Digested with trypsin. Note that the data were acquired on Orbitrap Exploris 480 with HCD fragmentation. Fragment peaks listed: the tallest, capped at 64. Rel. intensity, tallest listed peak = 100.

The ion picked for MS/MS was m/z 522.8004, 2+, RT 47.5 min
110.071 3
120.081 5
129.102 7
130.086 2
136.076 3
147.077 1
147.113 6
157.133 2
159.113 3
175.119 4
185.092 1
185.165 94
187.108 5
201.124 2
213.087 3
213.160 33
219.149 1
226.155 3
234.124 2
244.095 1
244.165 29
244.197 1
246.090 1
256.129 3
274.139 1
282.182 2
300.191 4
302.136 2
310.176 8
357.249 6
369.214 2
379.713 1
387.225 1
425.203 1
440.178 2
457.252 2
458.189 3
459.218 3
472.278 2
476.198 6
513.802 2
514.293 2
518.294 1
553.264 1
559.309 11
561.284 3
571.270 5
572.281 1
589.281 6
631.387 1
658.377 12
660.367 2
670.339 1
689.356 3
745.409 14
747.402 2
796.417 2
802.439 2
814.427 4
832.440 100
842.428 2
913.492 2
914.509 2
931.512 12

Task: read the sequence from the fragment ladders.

The precursor's neutral mass is 1043.586 Da, given m/z 522.8004 and charge 2+.

y ladder, starting at 19.018 for water plus a proton, read from the C-terminus:
y1 147.113: +128.095 = K
y2 244.165: +97.052 = P
y3 357.249: +113.084 = L/I
y4 472.278: +115.029 = D
y5 559.309: +87.031 = S
y6 658.377: +99.068 = V
y7 745.409: +87.032 = S
y8 832.440: +87.031 = S
y9 931.512: +99.072 = V
Step from the final y ion to the whole peptide (MH+): 113.08 = L/I

For the b series, read from the N-terminus and start from a proton (1.007):
b2 213.160: +212.153 = a gap (could be L/I + V, in either order)
b3 300.191: +87.031 = S
b4 387.225: +87.034 = S

The peptide that matches is LVSSVSDLPK, with a calculated mass of 1043.586 Da. Caveat: nothing in these steps tells L from I.

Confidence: very strong
Fragment assignments: 147.113 y_1+, 244.165 y_2+, 357.249 y_3+, 472.278 y_4+, 559.309 y_5+, 658.377 y_6+, 745.409 y_7+, 832.440 y_8+, 931.512 y_9+, 213.160 b_2+, 300.191 b_3+, 387.225 b_4+, 129.102 y_1-H2O+, 130.086 y_1-NH3+, 226.155 y_2-H2O+, 814.427 y_8-H2O+, 913.492 y_9-H2O+, 457.252 y_9-H2O++, 282.182 b_3-H2O+, 369.214 b_4-H2O+, 670.339 b_7-H2O+, 185.165 a_2+, 159.113 internal VS-CO, 187.108 internal VS, 256.129 internal VSS-H2O, 274.139 internal VSS, 302.136 internal VSD